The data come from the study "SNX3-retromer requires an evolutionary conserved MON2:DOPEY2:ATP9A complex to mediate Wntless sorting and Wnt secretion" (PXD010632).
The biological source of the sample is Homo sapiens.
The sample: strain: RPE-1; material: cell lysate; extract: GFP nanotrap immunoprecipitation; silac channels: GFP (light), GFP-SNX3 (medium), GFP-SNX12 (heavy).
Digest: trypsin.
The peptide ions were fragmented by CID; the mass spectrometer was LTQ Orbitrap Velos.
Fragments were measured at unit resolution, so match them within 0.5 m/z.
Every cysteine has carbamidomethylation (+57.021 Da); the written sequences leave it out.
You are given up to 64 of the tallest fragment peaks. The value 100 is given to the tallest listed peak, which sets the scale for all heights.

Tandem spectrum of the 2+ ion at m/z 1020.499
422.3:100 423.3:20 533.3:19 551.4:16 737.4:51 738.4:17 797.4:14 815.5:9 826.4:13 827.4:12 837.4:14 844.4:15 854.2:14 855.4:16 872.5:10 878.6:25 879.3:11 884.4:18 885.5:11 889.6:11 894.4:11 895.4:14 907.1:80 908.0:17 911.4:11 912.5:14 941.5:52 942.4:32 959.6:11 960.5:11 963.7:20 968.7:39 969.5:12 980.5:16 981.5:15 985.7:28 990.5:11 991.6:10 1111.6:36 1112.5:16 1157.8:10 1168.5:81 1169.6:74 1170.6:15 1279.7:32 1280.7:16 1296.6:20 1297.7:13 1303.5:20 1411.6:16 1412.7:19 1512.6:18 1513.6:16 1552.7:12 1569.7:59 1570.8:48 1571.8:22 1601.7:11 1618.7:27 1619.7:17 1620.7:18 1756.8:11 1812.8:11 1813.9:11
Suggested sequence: NIGWGTDQGIGGFGEEPGIK[Label:13C(6)15N(2)] [0.99]
Molecular formula: C84[13C]6H134N22[15N]2O30
Theoretical neutral mass: 2038.9840 Da
Matched intensity: 71%
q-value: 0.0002
Source protein: Immediate early response 3-interacting protein 1 (IER3IP1, Q9Y5U9)
Position in protein: 30-49
Taxon: Homo sapiens
Fragment ions:
y4: 422.3
y4 iso1: 423.3
y5-H2O: 533.3
y5: 551.4
y7: 737.4
y7 iso1: 738.4
a8: 844.4
b8-NH3: 855.4
b8: 872.5
y17^2: 878.6
y8: 884.4
y8 iso1: 885.5
y18^2: 907.1
b9-H2O: 911.4
b9-NH3: 912.5
y9: 941.5
y9 iso1: 942.4
y19^2: 963.7
y10-H2O: 980.5
y11: 1111.6
y11 iso1: 1112.5
y12: 1168.5
y12 iso1: 1169.6
y13: 1296.6
y13 iso1: 1297.7
b13: 1303.5
y14: 1411.6
y15: 1512.6
y15 iso1: 1513.6
y16-NH3: 1552.7
y16: 1569.7
y16 iso1: 1570.8
b16-NH3: 1601.7
b16: 1618.7
b16 iso1: 1619.7
y18: 1812.8
y18 iso1: 1813.9